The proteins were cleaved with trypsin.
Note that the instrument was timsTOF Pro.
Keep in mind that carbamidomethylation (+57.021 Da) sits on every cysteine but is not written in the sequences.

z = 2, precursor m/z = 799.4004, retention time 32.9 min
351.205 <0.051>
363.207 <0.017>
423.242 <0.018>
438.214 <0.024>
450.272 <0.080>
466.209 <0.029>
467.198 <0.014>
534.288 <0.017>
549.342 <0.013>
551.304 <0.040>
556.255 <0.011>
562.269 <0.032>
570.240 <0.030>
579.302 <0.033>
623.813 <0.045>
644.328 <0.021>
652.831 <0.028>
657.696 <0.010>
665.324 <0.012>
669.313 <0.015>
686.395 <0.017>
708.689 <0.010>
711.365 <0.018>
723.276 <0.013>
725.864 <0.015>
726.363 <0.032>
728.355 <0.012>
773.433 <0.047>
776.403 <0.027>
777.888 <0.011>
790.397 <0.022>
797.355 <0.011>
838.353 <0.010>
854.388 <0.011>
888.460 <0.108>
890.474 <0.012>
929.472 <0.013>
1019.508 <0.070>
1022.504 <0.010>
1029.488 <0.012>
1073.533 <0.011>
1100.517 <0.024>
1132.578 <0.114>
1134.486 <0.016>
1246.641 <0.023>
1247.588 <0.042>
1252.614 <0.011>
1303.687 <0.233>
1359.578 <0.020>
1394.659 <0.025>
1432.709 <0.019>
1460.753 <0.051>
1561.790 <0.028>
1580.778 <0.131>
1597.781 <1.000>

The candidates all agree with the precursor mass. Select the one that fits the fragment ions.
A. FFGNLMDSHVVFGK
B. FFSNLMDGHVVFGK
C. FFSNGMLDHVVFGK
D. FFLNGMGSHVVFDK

Choice A (FFGNLMDSHVVFGK). Count the b and y ions that match: 15 for A, 7 for B, 8 for C and 5 for D.

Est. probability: 99%
Identified fragments: 351.205 y(3)+, 450.272 y(4)+, 549.342 y(5)+, 686.395 y(6)+, 773.433 y(7)+, 888.460 y(8)+, 1019.508 y(9)+, 1132.578 y(10)+, 1246.641 y(11)+, 623.813 y(11)++, 725.864 y(13)++, 466.209 b(4)+, 579.302 b(5)+, 1247.588 b(11)+, 1394.659 b(12)+, 1432.709 y(13)-H2O+, 562.269 b(5)-NH3+, 438.214 a(4)+, 790.397 p-H2O++, 1597.781 p+